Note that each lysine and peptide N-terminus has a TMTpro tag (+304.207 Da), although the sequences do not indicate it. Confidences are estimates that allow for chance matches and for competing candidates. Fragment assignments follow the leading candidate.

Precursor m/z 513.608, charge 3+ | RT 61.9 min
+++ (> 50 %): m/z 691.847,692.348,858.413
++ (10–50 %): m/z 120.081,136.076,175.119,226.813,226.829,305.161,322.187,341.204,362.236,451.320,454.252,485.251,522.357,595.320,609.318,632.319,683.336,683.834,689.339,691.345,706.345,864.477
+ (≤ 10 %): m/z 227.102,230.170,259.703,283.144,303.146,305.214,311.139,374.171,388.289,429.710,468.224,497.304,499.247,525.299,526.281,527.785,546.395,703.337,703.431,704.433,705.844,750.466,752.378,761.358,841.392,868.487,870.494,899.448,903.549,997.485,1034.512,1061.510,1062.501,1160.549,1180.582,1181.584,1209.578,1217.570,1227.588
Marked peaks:
- 120.081: Imm-F
- 136.076: Imm-Y
- 175.119: y1
- 305.161: y2-NH3
- 305.214: whole tag
- 322.187: y2
- 341.204: b3++
- 362.236: b1
- 374.171: int PQ(+0.98)F
- 429.710: y6++
- 454.252: b5++
- 468.224: y3-NH3
- 485.251: y3
- 497.304: a2
- 499.247: y7-NH3++
- 525.299: b2
- 527.785: b6++
- 609.318: b7++
- 632.319: y4
- 761.358: y5
- 841.392: y6-NH3
- 858.413: y6
- 997.485: y7-NH3
- 1160.549: y8-NH3
Putative IDs:
1. GYRPQ(+0.98)FYFR (99%)
Calculated monoisotopic mass: 1537.8002 Da | Explained intensity: 39% | Bonds covered: 8 of 8 | Measured neutral mass: 1537.802 Da | Stretches of unproven order: none

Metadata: Proteins were subjected to digestion with trypsin. Analysis was carried out on Orbitrap Fusion Lumos.